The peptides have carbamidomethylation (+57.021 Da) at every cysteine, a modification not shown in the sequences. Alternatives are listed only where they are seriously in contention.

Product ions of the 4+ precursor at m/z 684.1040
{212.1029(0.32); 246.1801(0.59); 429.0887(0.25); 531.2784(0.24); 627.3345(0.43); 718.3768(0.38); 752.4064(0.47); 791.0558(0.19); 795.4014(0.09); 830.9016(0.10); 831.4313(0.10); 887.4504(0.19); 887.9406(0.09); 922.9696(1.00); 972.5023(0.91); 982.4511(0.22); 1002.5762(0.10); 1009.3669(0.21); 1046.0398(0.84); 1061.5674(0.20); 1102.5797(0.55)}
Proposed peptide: SVSAGQLFVALAGPRFDGHDYLADVK, 0.90
Modified residues: none; Elemental formula: C124H189N33O37; Calculated monoisotopic mass: 2732.3922 Da; Bond coverage: 8 of 25; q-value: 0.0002; Order not shown by the fragments: S1-Q6, A10-L11, G13-G18, H19-D24, V25-K26
Peak labels:
246.1801,y2
795.4014,y14 2+
830.9016,y15 2+
922.9696,y17 2+
972.5023,y18 2+
1046.0398,y19 2+
1102.5797,y20 2+
887.4504,b18 2+

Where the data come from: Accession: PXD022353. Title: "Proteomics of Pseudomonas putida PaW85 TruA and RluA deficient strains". The sample derives from Pseudomonas putida KT2440. The sample: strain: PaW85 (KT2440 isogenic); material: whole cells; genotype: truA deletion; medium: M9 glucose + casamino acids; time: mid-log phase. Digestion protease: trypsin. What were the spectra measured on? LTQ Orbitrap XL.